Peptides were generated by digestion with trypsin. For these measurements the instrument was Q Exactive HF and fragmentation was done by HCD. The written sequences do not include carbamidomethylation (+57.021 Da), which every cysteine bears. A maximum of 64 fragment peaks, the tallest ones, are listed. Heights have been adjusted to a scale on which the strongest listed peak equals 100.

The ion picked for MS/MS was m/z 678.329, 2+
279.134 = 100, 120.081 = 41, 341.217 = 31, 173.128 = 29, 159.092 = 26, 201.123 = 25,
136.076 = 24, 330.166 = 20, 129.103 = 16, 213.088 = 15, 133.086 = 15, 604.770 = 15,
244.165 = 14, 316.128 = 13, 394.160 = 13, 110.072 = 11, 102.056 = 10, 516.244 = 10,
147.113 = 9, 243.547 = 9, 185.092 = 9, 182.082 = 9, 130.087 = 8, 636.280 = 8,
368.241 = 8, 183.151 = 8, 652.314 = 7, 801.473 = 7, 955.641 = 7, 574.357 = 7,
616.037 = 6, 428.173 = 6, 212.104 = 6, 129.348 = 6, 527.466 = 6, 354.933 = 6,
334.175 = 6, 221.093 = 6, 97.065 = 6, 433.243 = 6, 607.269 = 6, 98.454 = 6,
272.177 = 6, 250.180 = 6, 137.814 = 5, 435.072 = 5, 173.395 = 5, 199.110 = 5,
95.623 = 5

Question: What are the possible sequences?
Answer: SLEWIGYIDPY
Reliability: high, 99%

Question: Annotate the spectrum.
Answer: 182.082 -> y1; 279.134 -> y2; 394.160 -> y3; 201.123 -> b2; 330.166 -> b3; 516.244 -> b4; 173.128 -> a2; 185.092 -> internal DP-CO; 213.088 -> internal DP; 221.093 -> internal GY; 316.128 -> internal EW; 334.175 -> internal IGY; 102.056 -> imm(E); 136.076 -> imm(Y); 159.092 -> imm(W)

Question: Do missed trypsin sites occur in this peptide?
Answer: No site was missed.

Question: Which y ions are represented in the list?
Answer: y1, y2 and y3.

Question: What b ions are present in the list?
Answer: b2, b3 and b4.